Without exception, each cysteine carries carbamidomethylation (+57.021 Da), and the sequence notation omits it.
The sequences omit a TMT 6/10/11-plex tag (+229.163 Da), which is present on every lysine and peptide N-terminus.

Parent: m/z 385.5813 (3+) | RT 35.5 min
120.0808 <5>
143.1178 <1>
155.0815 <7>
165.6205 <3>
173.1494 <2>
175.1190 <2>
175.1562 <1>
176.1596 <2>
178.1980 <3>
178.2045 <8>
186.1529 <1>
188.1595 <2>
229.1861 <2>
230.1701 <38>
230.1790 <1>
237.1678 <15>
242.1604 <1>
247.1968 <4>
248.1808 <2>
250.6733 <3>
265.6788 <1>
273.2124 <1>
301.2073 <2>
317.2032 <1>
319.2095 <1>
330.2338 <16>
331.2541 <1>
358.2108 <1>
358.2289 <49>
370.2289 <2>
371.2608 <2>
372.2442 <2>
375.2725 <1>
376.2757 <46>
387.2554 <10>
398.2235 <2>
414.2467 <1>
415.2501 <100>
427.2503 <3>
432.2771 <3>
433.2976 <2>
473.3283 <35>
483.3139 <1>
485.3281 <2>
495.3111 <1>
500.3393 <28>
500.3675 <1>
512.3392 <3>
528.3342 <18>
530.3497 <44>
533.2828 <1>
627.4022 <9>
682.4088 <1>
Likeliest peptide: QGIPGPK, 80%; or QGLPGPK, 20%
Neutral mass: 1153.722 Da
Peak labels (top candidate): 376.2757: y1, 473.3283: y2, 237.1678: y2++, 530.3497: y3, 265.6788: y3++, 627.4022: y4, 358.2289: b1, 415.2501: b2, 528.3342: b3, 682.4088: b5, 512.3392: y3-H2O, 398.2235: b2-NH3, 330.2338: a1, 387.2554: a2, 500.3393: a3, 155.0815: internal-PG, 230.1701: whole tag

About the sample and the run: Material from Mus musculus was analysed. Experimental condition: run type: fraction series; material: liver; genotype: Hlcs floxed; time: 24 h fasted; tmt mix: eGFP-injected control and iCre-injected Hlcs liver knockout; fraction: 6. Enzymatic digestion was performed using trypsin. For these measurements the instrument was Orbitrap Fusion Lumos and fragmentation was done by HCD.